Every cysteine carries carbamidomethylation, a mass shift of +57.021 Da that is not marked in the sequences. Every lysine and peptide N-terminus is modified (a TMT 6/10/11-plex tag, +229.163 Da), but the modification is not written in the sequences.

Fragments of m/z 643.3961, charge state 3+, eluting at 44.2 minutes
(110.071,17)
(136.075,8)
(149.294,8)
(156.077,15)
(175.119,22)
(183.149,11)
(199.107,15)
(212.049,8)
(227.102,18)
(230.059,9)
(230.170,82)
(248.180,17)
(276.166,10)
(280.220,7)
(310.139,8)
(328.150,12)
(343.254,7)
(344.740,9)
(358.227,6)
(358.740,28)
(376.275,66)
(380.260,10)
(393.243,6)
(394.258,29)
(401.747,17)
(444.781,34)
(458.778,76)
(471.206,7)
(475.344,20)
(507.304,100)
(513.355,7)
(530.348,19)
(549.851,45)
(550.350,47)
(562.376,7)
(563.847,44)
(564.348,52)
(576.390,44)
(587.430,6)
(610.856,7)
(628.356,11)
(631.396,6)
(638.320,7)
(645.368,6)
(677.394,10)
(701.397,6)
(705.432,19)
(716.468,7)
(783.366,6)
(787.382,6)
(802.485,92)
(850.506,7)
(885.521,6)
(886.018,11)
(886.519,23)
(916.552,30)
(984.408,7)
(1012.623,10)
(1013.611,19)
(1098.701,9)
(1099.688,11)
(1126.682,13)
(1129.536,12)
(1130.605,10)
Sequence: KEAEPLPETVK
Posterior probability: 0.50
Next best: KEAEPIPETVK - 0.50
Observed mass: 1927.166 Da
Peak identities for the leading candidate: {"376.275": "y1", "475.344": "y2", "576.390": "y3", "705.432": "y4", "802.485": "y5", "401.747": "y5(2+)", "1012.623": "y7", "587.430": "b1", "716.468": "b2", "358.740": "b2(2+)", "394.258": "b3(2+)", "916.552": "b4", "458.778": "b4(2+)", "1013.611": "b5", "507.304": "b5(2+)", "1126.682": "b6", "563.847": "b6(2+)", "199.107": "internal EP-28", "227.102": "internal EP", "310.139": "internal PET-18", "328.150": "internal PET", "230.170": "intact tag", "564.348": "b6(2+) isotope"}

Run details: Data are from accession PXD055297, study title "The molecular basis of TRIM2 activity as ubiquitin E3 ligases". Species in the dataset: Homo sapiens and Mus musculus. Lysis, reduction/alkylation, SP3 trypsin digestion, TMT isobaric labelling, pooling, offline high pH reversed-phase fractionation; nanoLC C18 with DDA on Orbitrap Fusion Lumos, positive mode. Experimental condition: method: TMT isobaric labelling, high pH reversed-phase fractionation, nanoLC-MS/MS DDA; fraction: fraction 11. The proteins were cleaved with trypsin. Fragment ions were generated by HCD.